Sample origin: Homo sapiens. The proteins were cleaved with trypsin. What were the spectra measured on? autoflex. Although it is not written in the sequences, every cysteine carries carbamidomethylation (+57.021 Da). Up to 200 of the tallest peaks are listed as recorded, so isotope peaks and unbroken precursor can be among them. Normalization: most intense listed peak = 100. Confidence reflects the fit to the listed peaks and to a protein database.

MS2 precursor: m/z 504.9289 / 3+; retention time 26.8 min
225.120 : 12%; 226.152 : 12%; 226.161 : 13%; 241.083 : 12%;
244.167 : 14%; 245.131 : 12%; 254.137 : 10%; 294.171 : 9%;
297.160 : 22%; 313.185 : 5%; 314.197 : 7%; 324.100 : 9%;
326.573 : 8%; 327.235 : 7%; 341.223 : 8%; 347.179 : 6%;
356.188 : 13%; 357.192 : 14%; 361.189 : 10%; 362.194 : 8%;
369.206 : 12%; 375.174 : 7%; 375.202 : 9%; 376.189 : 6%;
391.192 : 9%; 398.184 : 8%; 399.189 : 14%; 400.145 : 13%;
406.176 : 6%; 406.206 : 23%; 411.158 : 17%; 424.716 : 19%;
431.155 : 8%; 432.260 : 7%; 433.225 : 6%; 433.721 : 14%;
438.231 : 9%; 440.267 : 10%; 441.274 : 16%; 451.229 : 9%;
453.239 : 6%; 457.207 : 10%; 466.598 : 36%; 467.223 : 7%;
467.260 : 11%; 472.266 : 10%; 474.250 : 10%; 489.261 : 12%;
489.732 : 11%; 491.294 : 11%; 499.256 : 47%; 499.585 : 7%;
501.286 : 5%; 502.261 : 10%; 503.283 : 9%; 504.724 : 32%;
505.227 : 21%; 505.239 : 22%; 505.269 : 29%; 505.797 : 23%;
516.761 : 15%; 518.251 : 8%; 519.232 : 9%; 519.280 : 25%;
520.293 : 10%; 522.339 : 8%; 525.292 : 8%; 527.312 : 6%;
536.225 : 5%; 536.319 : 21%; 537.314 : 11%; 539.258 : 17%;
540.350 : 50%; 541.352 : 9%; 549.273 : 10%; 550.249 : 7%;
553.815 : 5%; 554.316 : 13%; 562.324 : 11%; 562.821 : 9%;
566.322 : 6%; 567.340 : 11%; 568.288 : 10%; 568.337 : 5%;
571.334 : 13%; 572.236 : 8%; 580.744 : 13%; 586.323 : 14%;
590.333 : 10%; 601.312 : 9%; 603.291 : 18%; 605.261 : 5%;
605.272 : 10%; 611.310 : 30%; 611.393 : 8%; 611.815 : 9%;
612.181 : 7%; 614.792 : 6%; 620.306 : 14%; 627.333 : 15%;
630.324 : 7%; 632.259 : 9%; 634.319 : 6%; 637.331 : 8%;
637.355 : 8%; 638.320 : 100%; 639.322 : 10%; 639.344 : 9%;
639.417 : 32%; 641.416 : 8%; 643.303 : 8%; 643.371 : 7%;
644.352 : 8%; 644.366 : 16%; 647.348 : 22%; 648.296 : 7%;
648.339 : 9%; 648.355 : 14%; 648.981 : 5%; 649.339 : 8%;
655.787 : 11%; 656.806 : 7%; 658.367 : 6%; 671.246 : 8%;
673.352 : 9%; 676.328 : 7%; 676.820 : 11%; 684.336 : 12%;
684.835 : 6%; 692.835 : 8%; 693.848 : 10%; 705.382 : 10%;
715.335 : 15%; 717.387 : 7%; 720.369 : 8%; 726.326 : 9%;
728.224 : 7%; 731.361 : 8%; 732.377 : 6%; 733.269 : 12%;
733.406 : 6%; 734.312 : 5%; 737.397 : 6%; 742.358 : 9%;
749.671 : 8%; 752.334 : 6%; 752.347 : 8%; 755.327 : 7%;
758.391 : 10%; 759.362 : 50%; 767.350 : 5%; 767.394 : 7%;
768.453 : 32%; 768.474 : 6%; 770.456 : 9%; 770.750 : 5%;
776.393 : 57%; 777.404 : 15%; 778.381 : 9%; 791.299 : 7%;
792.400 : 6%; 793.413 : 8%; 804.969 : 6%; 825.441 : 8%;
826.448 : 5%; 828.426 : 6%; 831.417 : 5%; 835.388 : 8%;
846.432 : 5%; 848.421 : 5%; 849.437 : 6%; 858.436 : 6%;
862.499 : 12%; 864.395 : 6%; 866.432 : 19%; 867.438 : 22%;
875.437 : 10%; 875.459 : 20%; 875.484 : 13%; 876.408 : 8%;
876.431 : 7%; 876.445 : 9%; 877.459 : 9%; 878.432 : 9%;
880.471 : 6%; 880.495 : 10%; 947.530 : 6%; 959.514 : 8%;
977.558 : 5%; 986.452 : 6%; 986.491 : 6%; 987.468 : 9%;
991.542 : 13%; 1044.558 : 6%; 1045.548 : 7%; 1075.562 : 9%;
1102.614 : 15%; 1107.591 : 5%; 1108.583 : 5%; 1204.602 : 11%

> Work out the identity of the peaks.
244.167 = y2+ +PK | 411.158 = y3+ +S[Phospho] | 539.258 = y4+ +K | 638.320 = y5+ +V | 737.397 = y6+ +V | 369.206 = y6++ | 866.432 = y7+ +E | 433.721 = y7++ | 1107.591 = y9+ +LQ | 611.310 = y10++ +N | 692.835 = y11++ +Y | 406.206 = b3+ +KYN | 519.280 = b4+ +L | 647.348 = b5+ +Q | 776.393 = b6+ +E | 875.459 = b7+ +V | 438.231 = b7++ | 1102.614 = b9+ +VK | 226.152 = y2-H2O+ | 313.185 = y3-H3PO4+ | 441.274 = y4-H3PO4+ | 540.350 = y5-H3PO4+ | 620.306 = y5-H2O+ | 639.417 = y6-H3PO4+ | 720.369 = y6-NH3+ | 768.453 = y7-H3PO4+ | 848.421 = y7-H2O+ | 424.716 = y7-H2O++ | 1204.602 = y10-NH3+ | 562.324 = y10-H3PO4++ | 684.336 = y11-NH3++ | 501.286 = b4-H2O+ | 502.261 = b4-NH3+ | 630.324 = b5-NH3+ | 758.391 = b6-H2O+ | 759.362 = b6-NH3+ | 858.436 = b7-NH3+ | 586.323 = b10-H3PO4++ | 491.294 = a4+ | 472.266 = prec-H3PO4+++ | 499.256 = prec-NH3+++ | 327.235 = VVK internal | 356.188 = NLQ internal | 541.352 = y5-H3PO4+ M+1 | 562.821 = y10-H3PO4++ M+1 | 611.815 = y10++ M+1 | 639.322 = y5+ M+1 | 648.355 = b5+ M+1 | 684.835 = y11-NH3++ M+1

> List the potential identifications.
  KYNLQEVVKS[Phospho]PK: 0.99

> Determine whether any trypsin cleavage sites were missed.
No cut occurred after K1 and K9, so the count is 2.

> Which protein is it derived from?
THUMP domain-containing protein 1 (THUMPD1, Q9NXG2), residues 261 to 272.

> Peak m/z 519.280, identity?
m/z 519.280 represents b4+, namely the first 4 residues (KYNL), charge 1+.

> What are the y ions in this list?
y2, y3, y4, y5, y6, y7, y9, y10 and y11.